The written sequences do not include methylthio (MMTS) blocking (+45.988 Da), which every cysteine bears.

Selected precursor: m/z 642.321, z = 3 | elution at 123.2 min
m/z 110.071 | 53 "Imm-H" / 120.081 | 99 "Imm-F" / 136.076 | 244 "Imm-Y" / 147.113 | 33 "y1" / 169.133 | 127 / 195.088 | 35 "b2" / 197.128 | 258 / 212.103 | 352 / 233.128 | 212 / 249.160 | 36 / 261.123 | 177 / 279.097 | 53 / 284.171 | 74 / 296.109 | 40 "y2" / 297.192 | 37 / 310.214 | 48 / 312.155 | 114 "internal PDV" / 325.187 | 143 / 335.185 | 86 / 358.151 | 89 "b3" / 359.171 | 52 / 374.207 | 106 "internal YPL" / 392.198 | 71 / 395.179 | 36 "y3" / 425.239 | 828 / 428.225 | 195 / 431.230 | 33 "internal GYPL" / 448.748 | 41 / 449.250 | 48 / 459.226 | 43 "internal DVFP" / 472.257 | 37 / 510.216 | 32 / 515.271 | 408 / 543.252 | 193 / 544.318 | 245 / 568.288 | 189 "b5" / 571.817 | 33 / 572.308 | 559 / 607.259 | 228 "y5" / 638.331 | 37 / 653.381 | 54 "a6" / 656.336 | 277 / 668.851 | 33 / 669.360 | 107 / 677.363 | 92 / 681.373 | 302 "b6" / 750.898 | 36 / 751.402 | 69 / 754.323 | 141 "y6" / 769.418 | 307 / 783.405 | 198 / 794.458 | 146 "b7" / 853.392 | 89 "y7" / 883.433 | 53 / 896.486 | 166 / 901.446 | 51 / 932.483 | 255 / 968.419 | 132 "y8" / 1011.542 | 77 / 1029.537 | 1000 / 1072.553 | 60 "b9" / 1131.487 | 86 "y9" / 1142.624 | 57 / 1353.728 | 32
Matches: {"HGYPLILYDVFPDVCK": "firm"}
Modifications: only the fixed ones | Chemical formula: C91H133N19O23S2 | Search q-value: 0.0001 | Protein match: 3-hydroxyisobutyrate dehydrogenase, mitochondrial (Hibadh, P29266) | Observed mass: 1923.941 Da

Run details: Species of origin: Rattus norvegicus. Recorded for this sample: strain: BXH6 recombinant inbred; material: liver; genotype: Tuft1 nonsense mutant. The protein sample was treated with trypsin for digestion. The fragmentation method was HCD, and the measurements were made on Orbitrap Exploris 480.